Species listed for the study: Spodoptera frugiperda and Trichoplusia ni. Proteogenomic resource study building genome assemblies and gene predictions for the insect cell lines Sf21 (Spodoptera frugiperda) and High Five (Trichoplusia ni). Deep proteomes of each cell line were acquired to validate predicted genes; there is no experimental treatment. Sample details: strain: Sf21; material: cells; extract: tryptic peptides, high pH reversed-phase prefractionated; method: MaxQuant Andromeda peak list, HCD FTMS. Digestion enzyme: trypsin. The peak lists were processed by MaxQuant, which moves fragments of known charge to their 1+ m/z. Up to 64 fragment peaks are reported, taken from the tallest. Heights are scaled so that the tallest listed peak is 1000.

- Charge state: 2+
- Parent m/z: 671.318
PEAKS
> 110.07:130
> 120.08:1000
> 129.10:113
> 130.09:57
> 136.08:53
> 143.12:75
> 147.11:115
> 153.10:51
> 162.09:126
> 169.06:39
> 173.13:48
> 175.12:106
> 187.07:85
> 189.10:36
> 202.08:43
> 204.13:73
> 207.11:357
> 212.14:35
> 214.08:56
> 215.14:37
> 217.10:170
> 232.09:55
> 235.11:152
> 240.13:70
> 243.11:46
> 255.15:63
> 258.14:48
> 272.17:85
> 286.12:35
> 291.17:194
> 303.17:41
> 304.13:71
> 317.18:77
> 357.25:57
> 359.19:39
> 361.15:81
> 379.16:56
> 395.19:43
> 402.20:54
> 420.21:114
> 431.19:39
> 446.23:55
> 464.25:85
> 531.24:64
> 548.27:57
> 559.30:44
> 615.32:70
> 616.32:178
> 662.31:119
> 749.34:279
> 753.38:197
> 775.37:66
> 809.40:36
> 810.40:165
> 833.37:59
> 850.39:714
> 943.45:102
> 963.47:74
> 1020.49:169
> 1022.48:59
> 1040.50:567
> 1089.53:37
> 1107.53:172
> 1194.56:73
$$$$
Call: FSSGITSNQESGK
Certainty: 99%
Modified residues: none; Elemental formula: C55H88N16O23; Share of listed intensity explained: 63%; Cleavages seen: 12 of 12; Termini: one end was not made by the enzyme; Order not shown by the fragments: none
Interpreted peaks: 120.08 immonium F; 129.10 y1-H2O; 130.09 y1-NH3; 147.11 y1; 202.08 internal-SN; 204.13 y2; 207.11 a2; 214.08 internal-SSG-H2O; 215.14 internal-IT; 217.10 b2-H2O; 232.09 internal-SSG; 235.11 b2; 240.13 internal-SGI-H2O; 243.11 internal-NQ; 258.14 internal-SGI; 291.17 y3; 304.13 b3-H2O; 359.19 internal-SGIT; 361.15 b4-H2O; 379.16 b4; 402.20 y4-H2O; 420.21 y4; 431.19 internal-TSNQ; 531.24 y5-NH3; 548.27 y5; 662.31 y6; 749.34 y7; 833.37 y8-NH3; 850.39 y8; 963.47 y9; 1020.49 y10; 1107.53 y11; 1194.56 y12